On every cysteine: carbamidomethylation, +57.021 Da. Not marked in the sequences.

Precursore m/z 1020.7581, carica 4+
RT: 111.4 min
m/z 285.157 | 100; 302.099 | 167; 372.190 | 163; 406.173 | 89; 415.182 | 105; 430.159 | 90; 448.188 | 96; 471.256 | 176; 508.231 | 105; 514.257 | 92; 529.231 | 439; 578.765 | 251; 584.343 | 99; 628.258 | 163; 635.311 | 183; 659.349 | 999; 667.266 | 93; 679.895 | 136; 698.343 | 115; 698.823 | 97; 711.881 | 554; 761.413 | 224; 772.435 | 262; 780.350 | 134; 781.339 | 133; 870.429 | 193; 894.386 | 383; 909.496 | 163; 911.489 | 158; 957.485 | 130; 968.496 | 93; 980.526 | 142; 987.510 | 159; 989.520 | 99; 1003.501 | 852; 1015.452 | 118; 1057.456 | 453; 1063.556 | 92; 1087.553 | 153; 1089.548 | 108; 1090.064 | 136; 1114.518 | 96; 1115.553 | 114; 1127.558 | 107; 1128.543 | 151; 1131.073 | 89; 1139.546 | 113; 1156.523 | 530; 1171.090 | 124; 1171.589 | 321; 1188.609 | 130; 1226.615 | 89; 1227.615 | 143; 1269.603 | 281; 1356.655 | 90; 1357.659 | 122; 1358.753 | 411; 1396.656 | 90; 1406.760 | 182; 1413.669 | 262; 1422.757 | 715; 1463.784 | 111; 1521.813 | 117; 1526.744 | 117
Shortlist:
1. (+42.01)-HVCNNLNYVISGINVYNQDADIVPVVM(+15.99)AHLPAGTSAR	40%
Ions assigned: y7+ at 659.349; y8+ at 772.435; y9+ at 909.496; y10+ at 980.526; y11+ at 1127.558; y12+ at 1226.615; y14+ at 1422.757; y14++ at 711.881; y15+ at 1521.813; y15++ at 761.413; y19++ at 968.496; y21++ at 1089.548; y22++ at 1171.090; b5+ at 667.266; b6+ at 780.350; b7+ at 894.386; b8+ at 1057.456; b8++ at 529.231; b9+ at 1156.523; b9++ at 578.765; b10+ at 1269.603; b10++ at 635.311; b11+ at 1356.655; b12+ at 1413.669; b13+ at 1526.744; b15++ at 870.429; y14-CH4SO+ at 1358.753; b12-NH3+ at 1396.656; b12-NH3++ at 698.823; int. GIN at 285.157; int. DAD at 302.099; int. SGIN at 372.190; int. YNQ at 406.173; int. DADI at 415.182; int. QDAD at 430.159; y22++ isotope at 1171.589; b11+ isotope at 1357.659

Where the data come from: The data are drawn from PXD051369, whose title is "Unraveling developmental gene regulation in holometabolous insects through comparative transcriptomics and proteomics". The biological material was derived from Bombyx mori. For digestion, trypsin was used. For these measurements the instrument was Orbitrap Exploris 480 and fragmentation was done by HCD.